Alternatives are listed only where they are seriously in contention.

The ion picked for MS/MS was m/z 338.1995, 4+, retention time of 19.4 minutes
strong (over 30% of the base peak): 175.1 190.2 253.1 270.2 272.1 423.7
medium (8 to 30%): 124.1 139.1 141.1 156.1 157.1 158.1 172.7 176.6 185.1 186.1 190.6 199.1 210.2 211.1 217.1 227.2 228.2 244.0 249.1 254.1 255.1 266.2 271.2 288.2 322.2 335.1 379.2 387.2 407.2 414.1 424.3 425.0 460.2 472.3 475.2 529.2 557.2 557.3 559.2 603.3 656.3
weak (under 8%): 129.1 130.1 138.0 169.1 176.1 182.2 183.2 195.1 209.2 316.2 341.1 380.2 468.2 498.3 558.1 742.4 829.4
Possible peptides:
1. LRHPSRSEVLR (99%)
Mods: none; Monoisotopic mass: 1348.7688 Da; Precursor mass error: +0.1 ppm; Intensity explained: 40%; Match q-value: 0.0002; Taxon: Escherichia coli; Residues whose order the peaks leave open: L1-R2, S5-R6, S7-E8
Fragment ions: 157.1 = y1-H2O | 158.1 = y1-NH3 | 175.1 = y1 | 253.1 = b2-NH3 or b4++ | 270.2 = b2 | 288.2 = y2 | 379.2 = a3 | 387.2 = y3 | 407.2 = b3 | 423.7 = y7++ | 472.3 = y8++ | 498.3 = y4-H2O | 603.3 = y5 | 742.4 = y6-NH3

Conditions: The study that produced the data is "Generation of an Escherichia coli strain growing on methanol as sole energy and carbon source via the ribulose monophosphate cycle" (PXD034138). Derived from Escherichia coli. The study compares the proteome of an ancestral methanol-dependent Escherichia coli strain (BW25113 ΔfrmA ΔtpiA expressing mdh, hps and phi) grown on methanol plus pyruvate with that of an evolved synthetic methylotroph grown on methanol alone. Five biological replicate cultures per strain were harvested at mid-exponential phase and analysed by label-free proteomics. The sample: material: cells. Proteins were proteolysed with trypsin. The mass spectrometer was Orbitrap Fusion Lumos. Fragment m/z values are accurate only to about 0.5.